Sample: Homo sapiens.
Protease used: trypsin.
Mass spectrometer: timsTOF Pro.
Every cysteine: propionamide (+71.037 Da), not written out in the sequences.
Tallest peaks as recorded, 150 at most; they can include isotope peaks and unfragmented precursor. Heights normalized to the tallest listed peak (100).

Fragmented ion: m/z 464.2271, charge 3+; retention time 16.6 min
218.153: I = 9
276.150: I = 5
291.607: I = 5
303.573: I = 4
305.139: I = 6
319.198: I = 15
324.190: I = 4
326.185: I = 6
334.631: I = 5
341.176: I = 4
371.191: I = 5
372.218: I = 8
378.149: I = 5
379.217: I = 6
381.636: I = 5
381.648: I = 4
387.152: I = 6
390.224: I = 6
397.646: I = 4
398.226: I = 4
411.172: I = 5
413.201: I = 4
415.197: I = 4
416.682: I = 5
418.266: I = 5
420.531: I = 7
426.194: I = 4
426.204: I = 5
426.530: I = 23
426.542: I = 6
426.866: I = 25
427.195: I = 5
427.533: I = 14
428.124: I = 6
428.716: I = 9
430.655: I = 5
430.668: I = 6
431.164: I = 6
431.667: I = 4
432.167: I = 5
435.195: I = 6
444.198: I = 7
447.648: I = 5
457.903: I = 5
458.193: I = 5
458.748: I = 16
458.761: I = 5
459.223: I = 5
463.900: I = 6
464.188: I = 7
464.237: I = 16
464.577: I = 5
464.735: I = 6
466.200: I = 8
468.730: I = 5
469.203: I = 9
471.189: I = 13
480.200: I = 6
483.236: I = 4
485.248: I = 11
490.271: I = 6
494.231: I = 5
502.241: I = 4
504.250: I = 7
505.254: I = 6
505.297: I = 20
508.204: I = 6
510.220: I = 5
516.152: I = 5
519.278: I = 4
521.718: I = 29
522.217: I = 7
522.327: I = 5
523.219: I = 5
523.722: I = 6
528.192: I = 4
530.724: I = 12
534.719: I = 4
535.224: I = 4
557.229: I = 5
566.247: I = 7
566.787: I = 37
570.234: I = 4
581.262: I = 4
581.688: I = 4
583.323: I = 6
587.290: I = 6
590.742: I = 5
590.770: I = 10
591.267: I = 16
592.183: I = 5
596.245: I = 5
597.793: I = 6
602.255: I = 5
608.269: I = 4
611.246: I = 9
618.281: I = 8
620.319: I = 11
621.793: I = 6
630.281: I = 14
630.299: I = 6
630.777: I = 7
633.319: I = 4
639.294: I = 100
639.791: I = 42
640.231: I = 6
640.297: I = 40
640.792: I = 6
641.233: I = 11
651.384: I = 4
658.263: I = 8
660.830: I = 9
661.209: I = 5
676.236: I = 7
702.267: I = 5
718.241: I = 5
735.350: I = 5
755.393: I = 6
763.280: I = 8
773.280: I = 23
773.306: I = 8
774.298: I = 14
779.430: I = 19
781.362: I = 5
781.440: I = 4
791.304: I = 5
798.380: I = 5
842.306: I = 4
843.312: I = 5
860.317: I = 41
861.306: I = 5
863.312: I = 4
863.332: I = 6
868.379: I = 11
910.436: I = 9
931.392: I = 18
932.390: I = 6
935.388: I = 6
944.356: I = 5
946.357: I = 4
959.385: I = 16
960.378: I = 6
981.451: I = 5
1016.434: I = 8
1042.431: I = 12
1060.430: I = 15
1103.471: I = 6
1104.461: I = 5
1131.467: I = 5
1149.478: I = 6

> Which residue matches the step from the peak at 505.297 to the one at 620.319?
They sit 115.022 apart, and that matches aspartate (D) (residue mass 115.027).

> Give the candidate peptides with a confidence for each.
LPCRDDDSVTAK
Chance of being right: 0.99
Next best: -

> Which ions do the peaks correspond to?
218.153 -> y(2); 319.198 -> y(3); 416.682 -> y(8)-H2O^2+; 418.266 -> y(4); 426.530 -> y(11)^3+; 426.866 -> y(11)^3+ M+1; 505.297 -> y(5); 590.770 -> y(10)^2+; 620.319 -> y(6); 630.281 -> y(11)-H2O^2+; 639.294 -> y(11)^2+; 639.791 -> y(11)^2+ M+1; 640.297 -> y(11)^2+ M+2; 658.263 -> internal-PCRDD; 735.350 -> y(7); 868.379 -> b(7)-H2O